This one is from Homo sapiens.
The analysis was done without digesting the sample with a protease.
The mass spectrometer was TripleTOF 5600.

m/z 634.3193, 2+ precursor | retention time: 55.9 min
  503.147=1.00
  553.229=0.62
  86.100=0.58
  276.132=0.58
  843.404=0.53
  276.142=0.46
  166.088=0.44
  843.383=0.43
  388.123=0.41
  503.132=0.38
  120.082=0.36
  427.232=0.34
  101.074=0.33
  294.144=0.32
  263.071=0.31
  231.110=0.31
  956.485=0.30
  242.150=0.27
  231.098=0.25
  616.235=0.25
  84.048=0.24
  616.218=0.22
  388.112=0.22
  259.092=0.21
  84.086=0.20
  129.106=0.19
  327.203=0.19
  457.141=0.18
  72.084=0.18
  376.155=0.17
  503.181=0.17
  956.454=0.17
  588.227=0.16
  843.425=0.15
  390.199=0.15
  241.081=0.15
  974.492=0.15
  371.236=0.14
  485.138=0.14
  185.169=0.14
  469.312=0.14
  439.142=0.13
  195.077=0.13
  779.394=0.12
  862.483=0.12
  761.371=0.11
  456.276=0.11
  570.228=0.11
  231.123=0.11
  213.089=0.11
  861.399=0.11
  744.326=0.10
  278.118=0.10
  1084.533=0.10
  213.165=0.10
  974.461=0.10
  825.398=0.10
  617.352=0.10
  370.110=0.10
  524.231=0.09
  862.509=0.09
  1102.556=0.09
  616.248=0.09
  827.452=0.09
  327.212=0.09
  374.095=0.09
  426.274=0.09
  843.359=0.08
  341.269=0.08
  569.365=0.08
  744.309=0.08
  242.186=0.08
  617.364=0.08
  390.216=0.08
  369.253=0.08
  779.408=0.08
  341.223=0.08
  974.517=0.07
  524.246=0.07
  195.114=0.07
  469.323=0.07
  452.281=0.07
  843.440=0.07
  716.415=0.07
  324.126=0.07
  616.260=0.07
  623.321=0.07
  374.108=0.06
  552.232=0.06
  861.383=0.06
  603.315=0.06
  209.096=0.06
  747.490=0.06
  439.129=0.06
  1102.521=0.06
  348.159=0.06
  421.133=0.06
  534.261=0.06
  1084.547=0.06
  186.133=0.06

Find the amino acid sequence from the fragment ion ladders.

Precursor record: m/z 634.3193 | charge 2+ | neutral mass 1266.624 Da.

Reading from the C-terminal end, the y series starts at water plus a proton (19.018):
y1 166.088: +147.070 = F
y2 294.144: +128.056 = Q
y? 747.490: +453.346 = an unassigned stretch
y? 862.509: +115.019 = D
Last y ion to MH+: 405.12 = an unassigned stretch

Stepping through the b ions from the N-terminus, beginning from a proton (1.007):
b2 259.092: +258.085 = perhaps E + E
b? 861.399: +602.307 = an unassigned stretch
b? 974.492: +113.093 = L/I
b? 1102.556: +128.064 = Q
Remainder from the last b ion to MH+ minus water: 147.06 = F

The complement of y 862.509 lies 147.04 from b 259.092: M(+15.99)
The complement of y 747.490 lies 340.25 from b 861.399: an unassigned stretch

Together the steps give {258.085}M[Oxidation]D{340.25}LQF, with each open stretch written as its mass. Read L as L or I.

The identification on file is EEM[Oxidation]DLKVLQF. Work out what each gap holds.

258.085 = EE (calculated 258.085)
340.25 = LKV (calculated 340.247)
Calculated mass 1266.617 Da; observed 1266.624 Da.

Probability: 99%
Labelled peaks: y1 (166.09); y2 (294.14); y6 (747.49); y7 (862.51); b2 (259.09); b7 (861.40); b8 (974.49); b9 (1102.56); y2-H2O (276.13); y3-NH3 (390.20); y5-NH3 (617.36); b2-H2O (241.08); b3-H2O (388.11); b4-H2O (503.15); b5-H2O (616.24); b6-H2O (744.33); b7-H2O (843.38); b8-H2O (956.49); b9-H2O (1084.53); a2 (231.10); internal VLQ (341.22); internal M[Oxidation]DL (376.16); internal KVLQ (469.31); immonium V (72.08); immonium Q (101.07); immonium F (120.08)